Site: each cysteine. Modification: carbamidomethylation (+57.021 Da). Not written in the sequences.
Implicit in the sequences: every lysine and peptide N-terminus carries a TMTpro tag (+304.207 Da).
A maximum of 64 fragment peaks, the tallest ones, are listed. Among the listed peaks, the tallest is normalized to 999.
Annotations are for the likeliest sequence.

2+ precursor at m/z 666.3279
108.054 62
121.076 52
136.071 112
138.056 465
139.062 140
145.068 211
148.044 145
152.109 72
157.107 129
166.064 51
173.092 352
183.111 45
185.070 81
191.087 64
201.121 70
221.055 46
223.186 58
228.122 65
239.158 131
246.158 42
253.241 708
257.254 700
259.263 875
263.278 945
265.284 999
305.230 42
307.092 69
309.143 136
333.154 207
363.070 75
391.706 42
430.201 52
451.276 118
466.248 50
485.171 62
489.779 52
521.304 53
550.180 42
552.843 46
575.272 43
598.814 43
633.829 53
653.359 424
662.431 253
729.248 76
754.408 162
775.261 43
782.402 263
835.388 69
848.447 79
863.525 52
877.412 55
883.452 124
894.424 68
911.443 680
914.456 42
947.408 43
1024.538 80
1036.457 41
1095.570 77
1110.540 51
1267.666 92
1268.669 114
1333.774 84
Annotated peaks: 653.359 -> b3 +FSN; 782.402 -> b4 +E; 911.443 -> b5 +E; 1024.538 -> b6 +I; 1095.570 -> b7 +A; 173.092 -> y2-CH4SO; 521.304 -> b2-H2O; 894.424 -> b5-NH3; 754.408 -> a4; 883.452 -> a5
Ranked matches:
  FSNEEIAM[Oxidation]A (0.98)
PTMs: oxidation on M8
Molecular formula: C51[13C]7H91N11[15N]2O20S
Mass error: +1.0 ppm
Bond coverage: 5 of 8
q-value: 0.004
Neutral mass: 1330.641 Da
Termini: one end was not made by the enzyme

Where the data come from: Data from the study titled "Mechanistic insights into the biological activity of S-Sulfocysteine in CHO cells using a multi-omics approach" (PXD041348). The sample was prepared from Cricetulus griseus. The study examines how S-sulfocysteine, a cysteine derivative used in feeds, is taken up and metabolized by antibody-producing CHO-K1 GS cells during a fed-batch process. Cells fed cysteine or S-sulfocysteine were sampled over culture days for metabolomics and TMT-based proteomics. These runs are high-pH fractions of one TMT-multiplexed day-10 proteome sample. Experimental condition: run type: fraction series; strain: CHO-K1 GS; material: cells; extract: tryptic peptides, high pH reversed-phase fraction; fraction: fraction 1. Proteolysis was carried out with trypsin. What were the spectra measured on? timsTOF Pro.